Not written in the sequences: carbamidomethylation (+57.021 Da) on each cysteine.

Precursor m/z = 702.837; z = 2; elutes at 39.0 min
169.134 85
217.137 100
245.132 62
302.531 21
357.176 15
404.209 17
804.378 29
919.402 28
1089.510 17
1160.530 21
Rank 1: IMAGLDTPSN(+0.98)GEAK - 0.85 / something else - 0.15
PTMs: deamidation on N10
Chemical formula: C58H97N15O23S
Calculated monoisotopic mass: 1403.6602 Da
Bond coverage: 5 of 13
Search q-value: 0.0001
Observed mass: 1403.659 Da
Fragment annotation:
169.134 85 ?
217.137 100 a2
245.132 62 b2
302.531 21 ?
357.176 15 int(AGLD)
404.209 17 y4
804.378 29 y8
919.402 28 y9
1089.510 17 y11
1160.530 21 y12

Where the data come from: Species of origin: Microbacterium sp. Experimental condition: strain: HG3. Enzyme: trypsin. The instrument used was Q Exactive HF.